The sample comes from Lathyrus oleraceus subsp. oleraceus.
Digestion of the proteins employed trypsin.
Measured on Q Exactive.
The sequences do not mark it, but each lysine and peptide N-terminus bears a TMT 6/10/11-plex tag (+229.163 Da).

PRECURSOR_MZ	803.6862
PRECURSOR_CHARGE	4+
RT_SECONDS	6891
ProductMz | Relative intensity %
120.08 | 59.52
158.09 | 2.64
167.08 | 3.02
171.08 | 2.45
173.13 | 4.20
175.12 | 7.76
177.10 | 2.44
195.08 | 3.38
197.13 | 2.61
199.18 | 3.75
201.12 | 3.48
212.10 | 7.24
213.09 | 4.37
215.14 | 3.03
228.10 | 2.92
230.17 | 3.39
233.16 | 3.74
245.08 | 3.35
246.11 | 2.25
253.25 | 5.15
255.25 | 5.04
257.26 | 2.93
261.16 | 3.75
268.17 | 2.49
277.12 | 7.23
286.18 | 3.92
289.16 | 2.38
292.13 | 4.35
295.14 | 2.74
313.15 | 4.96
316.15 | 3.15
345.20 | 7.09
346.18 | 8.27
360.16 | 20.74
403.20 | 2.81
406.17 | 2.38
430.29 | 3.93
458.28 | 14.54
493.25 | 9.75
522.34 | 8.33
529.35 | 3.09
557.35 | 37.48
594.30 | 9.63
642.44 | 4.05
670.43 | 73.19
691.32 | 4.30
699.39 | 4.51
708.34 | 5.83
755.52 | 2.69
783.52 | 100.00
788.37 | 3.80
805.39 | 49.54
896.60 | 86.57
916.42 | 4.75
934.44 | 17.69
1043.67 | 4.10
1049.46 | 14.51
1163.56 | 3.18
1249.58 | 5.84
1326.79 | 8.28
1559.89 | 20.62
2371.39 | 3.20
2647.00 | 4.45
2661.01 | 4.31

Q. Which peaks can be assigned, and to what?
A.
- y1, 175.12
- y2, 289.16
- y3, 346.18
- y4, 493.25
- y5, 594.30
- y6, 708.34
- y7, 805.39
- y7(2+), 403.20
- y8, 934.44
- y9, 1049.46
- y11, 1249.58
- b1, 345.20
- b2, 458.28
- b3, 557.35
- b4, 670.43
- b5, 783.52
- b6, 896.60
- b7, 1043.67
- y1-NH3, 158.09
- y6-NH3, 691.32
- y7-NH3, 788.37
- y8-H2O, 916.42
- b10-H2O, 1326.79
- a2, 430.29
- a3, 529.35
- a4, 642.44
- a5, 755.52
- int SL-CO, 173.13
- int LT-H2O, 197.13
- int SL, 201.12
- int PN, 212.10
- int LT, 215.14
- int TSG-H2O, 228.10
- int LF-CO, 233.16
- int DE, 245.08
- int TSG, 246.11
- int LF, 261.16
- int TAL-H2O, 268.17
- int FE, 277.12
- int TAL, 286.18
- int SGF, 292.13
- int PNT-H2O, 295.14
- int PNT, 313.15
- int SLD, 316.15
- F immonium, 120.08
- cleaved tag, 230.17

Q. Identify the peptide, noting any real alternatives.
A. {"DLVLLLFETALLTSGFSLDEPNTFGNR": "confident"}